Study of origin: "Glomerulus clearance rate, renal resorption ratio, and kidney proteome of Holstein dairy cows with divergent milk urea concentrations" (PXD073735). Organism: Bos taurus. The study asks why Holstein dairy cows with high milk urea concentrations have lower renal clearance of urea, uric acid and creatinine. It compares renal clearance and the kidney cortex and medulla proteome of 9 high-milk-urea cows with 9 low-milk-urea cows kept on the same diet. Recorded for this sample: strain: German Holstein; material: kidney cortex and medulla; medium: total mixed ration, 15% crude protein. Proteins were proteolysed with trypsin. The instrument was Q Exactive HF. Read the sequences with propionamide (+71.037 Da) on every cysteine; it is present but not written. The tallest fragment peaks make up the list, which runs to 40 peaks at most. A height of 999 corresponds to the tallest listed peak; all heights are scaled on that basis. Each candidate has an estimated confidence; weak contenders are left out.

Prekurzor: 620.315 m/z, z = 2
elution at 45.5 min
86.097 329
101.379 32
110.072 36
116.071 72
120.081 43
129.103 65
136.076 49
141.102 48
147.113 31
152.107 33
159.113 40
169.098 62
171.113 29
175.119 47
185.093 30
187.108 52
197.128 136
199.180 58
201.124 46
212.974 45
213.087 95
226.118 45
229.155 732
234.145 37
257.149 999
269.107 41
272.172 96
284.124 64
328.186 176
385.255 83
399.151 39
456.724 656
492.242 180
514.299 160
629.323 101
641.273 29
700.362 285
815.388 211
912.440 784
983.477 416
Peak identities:
mz,ion
175.119,y1 +R
272.172,y2 +P
385.255,y3 +L
514.299,y4 +E
629.323,y5 +D
700.362,y6 +A
815.388,y7 +D
912.440,y8 +P
456.724,y8^2
983.477,y9 +A
492.242,y9^2
257.149,b2 +LE[Methyl]
328.186,b3 +A
229.155,a2
141.102,int AP-28
169.098,int AP
185.093,int PD-28
213.087,int PD
284.124,int APD
399.151,int PDAD
641.273,int PDADEL
86.097,imm L/I
Peptide call: LE[Methyl]APDADELPR
Match probability: 0.90
Also possible: nothing close
Molecular formula: C53H86N14O20 | Intensity explained: 86% | Source protein: Aconitate hydratase, mitochondrial (ACO2, P20004) | Position in protein: 524-534 | Species: Bos taurus